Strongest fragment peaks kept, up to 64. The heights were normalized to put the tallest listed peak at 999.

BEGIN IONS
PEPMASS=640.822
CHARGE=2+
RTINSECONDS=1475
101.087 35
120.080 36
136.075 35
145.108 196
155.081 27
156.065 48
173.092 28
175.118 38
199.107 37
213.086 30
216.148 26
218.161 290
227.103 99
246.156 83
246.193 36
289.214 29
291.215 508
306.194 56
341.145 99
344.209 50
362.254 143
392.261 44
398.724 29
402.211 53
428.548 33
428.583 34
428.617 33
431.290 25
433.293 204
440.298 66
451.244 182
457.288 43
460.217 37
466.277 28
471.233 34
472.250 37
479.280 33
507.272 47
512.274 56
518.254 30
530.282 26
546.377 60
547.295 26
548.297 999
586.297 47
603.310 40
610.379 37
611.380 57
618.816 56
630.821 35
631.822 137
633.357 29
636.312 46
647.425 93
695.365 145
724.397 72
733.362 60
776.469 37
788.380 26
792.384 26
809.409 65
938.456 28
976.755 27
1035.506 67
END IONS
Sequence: [+144.1021]-TPENFPC[+57.0215]K[+144.1021] (90%)
Mods: an iTRAQ 4-plex tag on the N-terminus, carbamidomethylation on C7 and an iTRAQ 4-plex tag on K8
Chemical formula: C51[13C]6H89N13[15N]2O16S
Intensity explained: 61%
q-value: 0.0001
Organism: Homo sapiens
Annotation:
120.08  immonium F
145.11  intact tag
199.11  int PE-CO
218.16  a1
227.10  int PE
246.16  b1
291.22  y1
341.15  int PEN
451.24  y2
472.25  b3
518.25  y7++
530.28  y3-H2O
548.30  y3
586.30  b4
631.82  parent-H2O++
695.37  y4
733.36  b5
792.38  y5-NH3
809.41  y5
938.46  y6
1035.51  y7

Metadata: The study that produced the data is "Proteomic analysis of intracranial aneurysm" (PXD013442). Origin (species): Homo sapiens. Experimental condition: material: brain vessel tissue; groups in itraq mix: control and three intracranial aneurysm subgroups (pooled). Cleaved with trypsin. Fragmentation was carried out by HCD, with LTQ Orbitrap as the instrument.